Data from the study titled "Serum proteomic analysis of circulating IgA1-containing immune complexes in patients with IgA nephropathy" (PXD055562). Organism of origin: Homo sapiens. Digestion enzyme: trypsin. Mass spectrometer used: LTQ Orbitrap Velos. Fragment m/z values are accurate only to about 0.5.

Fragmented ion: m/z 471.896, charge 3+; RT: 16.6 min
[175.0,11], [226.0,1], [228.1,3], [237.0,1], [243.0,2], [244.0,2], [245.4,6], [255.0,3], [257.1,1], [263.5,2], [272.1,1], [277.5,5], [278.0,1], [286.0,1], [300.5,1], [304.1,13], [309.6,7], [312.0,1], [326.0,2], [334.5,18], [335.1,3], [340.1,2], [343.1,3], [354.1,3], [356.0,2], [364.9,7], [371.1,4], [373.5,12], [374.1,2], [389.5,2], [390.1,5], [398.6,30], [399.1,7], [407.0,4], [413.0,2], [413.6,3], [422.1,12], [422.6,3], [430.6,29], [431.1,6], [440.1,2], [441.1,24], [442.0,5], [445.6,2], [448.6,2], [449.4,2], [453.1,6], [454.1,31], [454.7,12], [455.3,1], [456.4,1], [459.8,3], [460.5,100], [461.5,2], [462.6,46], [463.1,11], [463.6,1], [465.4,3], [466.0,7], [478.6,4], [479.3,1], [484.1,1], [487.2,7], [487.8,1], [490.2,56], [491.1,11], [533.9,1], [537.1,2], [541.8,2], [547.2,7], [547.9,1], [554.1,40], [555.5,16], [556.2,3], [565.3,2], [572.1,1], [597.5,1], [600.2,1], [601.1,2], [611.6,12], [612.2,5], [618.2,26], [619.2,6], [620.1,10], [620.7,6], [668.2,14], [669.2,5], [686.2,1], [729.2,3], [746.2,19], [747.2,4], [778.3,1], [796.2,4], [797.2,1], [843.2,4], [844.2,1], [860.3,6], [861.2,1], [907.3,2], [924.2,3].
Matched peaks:
- y1 +R, 175.0
- y5, 618.2
- y5^2+, 309.6
- y7^2+ +EI, 430.6
- y9^2+ +YS, 555.5
- b2 +[Acetyl]-M[Oxidation]N, 304.1
- b4 +YS, 554.1
- b6 +EI, 796.2
- b6^2+, 398.6
- b7^2+ +E, 463.1
- b10^2+ +SKV, 620.1
- b7-H2O^2+, 454.1
- y7-NH3^2+ or y7-H2O^2+, 422.1
- b10-H2O^2+ or b10-NH3^2+, 611.6
- y5 isotope, 619.2
- b6 isotope, 797.2
Leading candidate: [Acetyl]-M[Oxidation]NYSEIESKVR - 75%; or other - 25%
Observed mass: 1412.666 Da